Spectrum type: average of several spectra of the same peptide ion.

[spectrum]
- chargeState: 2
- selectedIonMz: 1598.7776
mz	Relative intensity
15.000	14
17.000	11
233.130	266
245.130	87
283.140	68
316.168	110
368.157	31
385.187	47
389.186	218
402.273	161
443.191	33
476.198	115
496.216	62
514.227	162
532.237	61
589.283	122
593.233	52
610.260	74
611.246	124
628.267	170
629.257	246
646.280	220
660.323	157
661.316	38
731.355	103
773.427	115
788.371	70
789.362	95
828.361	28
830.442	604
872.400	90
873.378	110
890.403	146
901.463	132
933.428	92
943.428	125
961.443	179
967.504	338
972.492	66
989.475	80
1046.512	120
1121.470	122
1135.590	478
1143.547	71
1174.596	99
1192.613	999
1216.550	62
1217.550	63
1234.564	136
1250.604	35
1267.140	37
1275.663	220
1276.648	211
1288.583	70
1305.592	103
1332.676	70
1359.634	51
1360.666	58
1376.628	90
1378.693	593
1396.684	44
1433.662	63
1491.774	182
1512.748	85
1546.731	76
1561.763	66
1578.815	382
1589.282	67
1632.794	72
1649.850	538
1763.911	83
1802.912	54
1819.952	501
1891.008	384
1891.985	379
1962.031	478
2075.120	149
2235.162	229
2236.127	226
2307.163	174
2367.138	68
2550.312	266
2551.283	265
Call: TAGSSGAN(+0.98)PFAC(+57.02)IAAGIASLWGPAHGGANEAALK, probability 99%
PTMs: deamidation on N8 and carbamidomethylation on C12; Elemental formula: C139H214N40O45S; Calculated mass: 3195.5407 Da; Protein: Citrate synthase (gltA, P0ABH7); Protein positions: 241-274; Residues whose order the peaks leave open: T1-A2, G3-A7, P9-A11, G16-I17, P23-A24, G27-E30, A32-K34
Annotation: [(245.130, "int. PF"), (316.168, "int. PFA"), (402.273, "y4"), (443.191, "b6-H2O"), (476.198, "int. PFAC(+57.02)"), (514.227, "b7-H2O"), (532.237, "b7"), (589.283, "int. PFAC(+57.02)I"), (629.257, "b8-H2O"), (660.323, "int. PFAC(+57.02)IA"), (661.316, "int. PFAC(+57.02)IA 13C"), (773.427, "y8"), (830.442, "y9"), (873.378, "b10-H2O"), (967.504, "y10"), (1135.590, "y12"), (1174.596, "y13-H2O"), (1192.613, "y13"), (1217.550, "b13-H2O"), (1267.140, "y26-NH3^2"), (1275.663, "y26^2"), (1288.583, "b14-H2O"), (1360.666, "y14-H2O"), (1378.693, "y14"), (1433.662, "b31^2"), (1491.774, "y15"), (1512.748, "y32^2"), (1578.815, "y16"), (1649.850, "y17"), (1802.912, "y19-NH3"), (1819.952, "y19"), (1891.008, "y20"), (1891.985, "y20 13C"), (1962.031, "y21"), (2075.120, "y22"), (2235.162, "y23"), (2367.138, "b25"), (2550.312, "y26"), (2551.283, "y26 13C")]

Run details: Biological source: Escherichia coli. The experiment used HCD for fragmentation.